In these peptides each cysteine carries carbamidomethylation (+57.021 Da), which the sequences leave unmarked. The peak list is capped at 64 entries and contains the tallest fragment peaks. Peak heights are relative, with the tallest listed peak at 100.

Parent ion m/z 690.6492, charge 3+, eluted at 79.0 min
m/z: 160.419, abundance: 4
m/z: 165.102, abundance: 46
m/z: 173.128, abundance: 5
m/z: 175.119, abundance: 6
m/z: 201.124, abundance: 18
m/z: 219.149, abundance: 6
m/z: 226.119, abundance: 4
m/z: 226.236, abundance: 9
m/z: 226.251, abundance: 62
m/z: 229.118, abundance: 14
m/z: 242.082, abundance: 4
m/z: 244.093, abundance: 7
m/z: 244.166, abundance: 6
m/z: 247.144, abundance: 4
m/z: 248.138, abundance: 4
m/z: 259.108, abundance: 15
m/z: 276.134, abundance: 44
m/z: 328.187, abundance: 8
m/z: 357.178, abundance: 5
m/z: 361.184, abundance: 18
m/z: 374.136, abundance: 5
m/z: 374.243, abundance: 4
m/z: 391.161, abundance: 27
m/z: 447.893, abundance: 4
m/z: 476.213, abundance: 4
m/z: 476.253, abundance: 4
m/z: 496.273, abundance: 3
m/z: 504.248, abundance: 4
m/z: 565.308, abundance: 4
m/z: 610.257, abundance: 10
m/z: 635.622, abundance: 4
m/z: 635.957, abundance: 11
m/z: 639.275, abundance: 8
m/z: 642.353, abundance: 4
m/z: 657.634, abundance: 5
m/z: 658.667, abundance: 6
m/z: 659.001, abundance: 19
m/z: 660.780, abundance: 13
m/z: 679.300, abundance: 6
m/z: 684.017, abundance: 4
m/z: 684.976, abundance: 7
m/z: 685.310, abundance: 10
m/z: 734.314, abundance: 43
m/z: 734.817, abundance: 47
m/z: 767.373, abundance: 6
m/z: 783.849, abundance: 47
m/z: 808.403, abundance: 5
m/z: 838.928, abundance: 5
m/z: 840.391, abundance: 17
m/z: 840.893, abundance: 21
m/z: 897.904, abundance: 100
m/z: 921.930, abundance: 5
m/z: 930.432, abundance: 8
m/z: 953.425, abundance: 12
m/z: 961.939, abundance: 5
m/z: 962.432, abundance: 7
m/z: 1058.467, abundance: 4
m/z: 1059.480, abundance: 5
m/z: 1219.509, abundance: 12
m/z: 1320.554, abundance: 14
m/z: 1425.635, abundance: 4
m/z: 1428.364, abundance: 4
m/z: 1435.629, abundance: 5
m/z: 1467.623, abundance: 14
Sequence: FQDIVFTCEYKYDGER
Estimated confidence: 99%
Alternatives: nothing close
Modifications: only the fixed ones
Molecular formula: C93H132N22O30S
Theoretical neutral mass: 2068.9200 Da
Mass error: +2.8 ppm
Intensity explained: 70%
Bonds covered: 14 of 15
Neutral mass: 2068.926 Da
Order taken from the database: G14-E15
Fragment assignments:
m/z: 160.419, abundance: 4, annotation: unassigned
m/z: 165.102, abundance: 46, annotation: unassigned
m/z: 173.128, abundance: 5, annotation: unassigned
m/z: 175.119, abundance: 6, annotation: y1
m/z: 201.124, abundance: 18, annotation: internal-DI-CO
m/z: 219.149, abundance: 6, annotation: internal-VF-CO
m/z: 226.119, abundance: 4, annotation: unassigned
m/z: 226.236, abundance: 9, annotation: unassigned
m/z: 226.251, abundance: 62, annotation: unassigned
m/z: 229.118, abundance: 14, annotation: internal-DI
m/z: 242.082, abundance: 4, annotation: unassigned
m/z: 244.093, abundance: 7, annotation: internal-QD
m/z: 244.166, abundance: 6, annotation: unassigned
m/z: 247.144, abundance: 4, annotation: internal-VF
m/z: 248.138, abundance: 4, annotation: a2
m/z: 259.108, abundance: 15, annotation: b2-NH3
m/z: 276.134, abundance: 44, annotation: b2
m/z: 328.187, abundance: 8, annotation: internal-DIV
m/z: 357.178, abundance: 5, annotation: internal-QDI
m/z: 361.184, abundance: 18, annotation: y3
m/z: 374.136, abundance: 5, annotation: b3-NH3
m/z: 374.243, abundance: 4, annotation: unassigned
m/z: 391.161, abundance: 27, annotation: b3
m/z: 447.893, abundance: 4, annotation: unassigned
m/z: 476.213, abundance: 4, annotation: y4
m/z: 476.253, abundance: 4, annotation: a4
m/z: 496.273, abundance: 3, annotation: unassigned
m/z: 504.248, abundance: 4, annotation: b4
m/z: 565.308, abundance: 4, annotation: unassigned
m/z: 610.257, abundance: 10, annotation: y9^2
m/z: 635.622, abundance: 4, annotation: unassigned
m/z: 635.957, abundance: 11, annotation: unassigned
m/z: 639.275, abundance: 8, annotation: y5
m/z: 642.353, abundance: 4, annotation: unassigned
m/z: 657.634, abundance: 5, annotation: unassigned
m/z: 658.667, abundance: 6, annotation: unassigned
m/z: 659.001, abundance: 19, annotation: unassigned
m/z: 660.780, abundance: 13, annotation: y10^2
m/z: 679.300, abundance: 6, annotation: unassigned
m/z: 684.017, abundance: 4, annotation: unassigned
m/z: 684.976, abundance: 7, annotation: prec-NH3^3
m/z: 685.310, abundance: 10, annotation: prec-NH3^3+i
m/z: 734.314, abundance: 43, annotation: y11^2
m/z: 734.817, abundance: 47, annotation: y11^2+i
m/z: 767.373, abundance: 6, annotation: y6
m/z: 783.849, abundance: 47, annotation: y12^2
m/z: 808.403, abundance: 5, annotation: unassigned
m/z: 838.928, abundance: 5, annotation: unassigned
m/z: 840.391, abundance: 17, annotation: y13^2
m/z: 840.893, abundance: 21, annotation: y13^2+i
m/z: 897.904, abundance: 100, annotation: y14^2
m/z: 921.930, abundance: 5, annotation: unassigned
m/z: 930.432, abundance: 8, annotation: y7
m/z: 953.425, abundance: 12, annotation: y15-NH3^2
m/z: 961.939, abundance: 5, annotation: y15^2
m/z: 962.432, abundance: 7, annotation: unassigned
m/z: 1058.467, abundance: 4, annotation: unassigned
m/z: 1059.480, abundance: 5, annotation: y8
m/z: 1219.509, abundance: 12, annotation: y9
m/z: 1320.554, abundance: 14, annotation: y10
m/z: 1425.635, abundance: 4, annotation: unassigned
m/z: 1428.364, abundance: 4, annotation: unassigned
m/z: 1435.629, abundance: 5, annotation: unassigned
m/z: 1467.623, abundance: 14, annotation: y11

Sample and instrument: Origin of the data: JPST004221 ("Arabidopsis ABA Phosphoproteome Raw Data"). Sample: Arabidopsis thaliana. The study tracks how the Arabidopsis phosphoproteome responds to abscisic acid over time in shoots and roots. Two-week-old wild-type Col-0 seedlings were treated with 50 µM ABA for 0, 15, 30 and 90 min, with three independent biological replicates per condition. Sample conditions: strain: Col-0; genotype: wild type; material: root; treatment: abscisic acid (ABA); dose: 50 µM; time: 0 min; extract: phosphopeptide enrichment (HAMMOC). The proteins underwent trypsin digestion. MS instrument: Q Exactive | fragmentation: HCD.